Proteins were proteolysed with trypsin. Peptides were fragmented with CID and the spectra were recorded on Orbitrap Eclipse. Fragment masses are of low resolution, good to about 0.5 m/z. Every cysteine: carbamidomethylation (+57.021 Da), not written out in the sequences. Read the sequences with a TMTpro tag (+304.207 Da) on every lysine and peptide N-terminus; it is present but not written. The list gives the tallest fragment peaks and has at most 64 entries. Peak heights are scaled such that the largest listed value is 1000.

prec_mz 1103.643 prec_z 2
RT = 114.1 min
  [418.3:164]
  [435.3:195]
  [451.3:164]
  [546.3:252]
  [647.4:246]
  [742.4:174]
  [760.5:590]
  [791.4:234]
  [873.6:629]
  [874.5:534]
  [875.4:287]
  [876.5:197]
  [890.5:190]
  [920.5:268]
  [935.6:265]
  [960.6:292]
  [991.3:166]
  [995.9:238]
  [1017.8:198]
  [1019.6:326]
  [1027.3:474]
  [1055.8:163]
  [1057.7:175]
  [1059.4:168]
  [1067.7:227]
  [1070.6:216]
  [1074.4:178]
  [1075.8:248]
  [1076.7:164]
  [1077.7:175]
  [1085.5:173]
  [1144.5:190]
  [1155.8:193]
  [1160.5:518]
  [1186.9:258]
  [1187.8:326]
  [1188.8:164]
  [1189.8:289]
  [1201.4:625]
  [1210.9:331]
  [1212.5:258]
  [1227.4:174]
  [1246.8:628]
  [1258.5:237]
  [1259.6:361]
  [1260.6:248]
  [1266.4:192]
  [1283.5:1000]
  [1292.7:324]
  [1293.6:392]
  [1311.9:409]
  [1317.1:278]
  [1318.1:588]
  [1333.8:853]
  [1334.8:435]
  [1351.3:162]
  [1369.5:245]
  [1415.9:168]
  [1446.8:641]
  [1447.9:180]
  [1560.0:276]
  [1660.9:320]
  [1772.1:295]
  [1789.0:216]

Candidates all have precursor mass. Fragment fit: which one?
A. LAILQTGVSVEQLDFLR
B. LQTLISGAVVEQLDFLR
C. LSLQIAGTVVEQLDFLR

LQTLISGAVVEQLDFLR (B).

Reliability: almost certain
Marked peaks: 1333.8 -> y12, 1446.8 -> y13, 873.6 -> b5, 1246.8 -> y11, 760.5 -> b4, 1334.8 -> y12 isotope, 1019.6 -> y8, 1187.8 -> b9, 1660.9 -> y15, 1772.1 -> b14, 960.6 -> b6, 1189.8 -> y10, 1560.0 -> y14, 920.5 -> y7, 546.3 -> b2, 647.4 -> b3, 791.4 -> y6, 1789.0 -> y16, 1070.6 -> b8-H2O, 435.3 -> y3, 1447.9 -> y13 isotope, 742.4 -> b4-H2O, 1415.9 -> b11, 418.3 -> b1, 1188.8 -> b9 isotope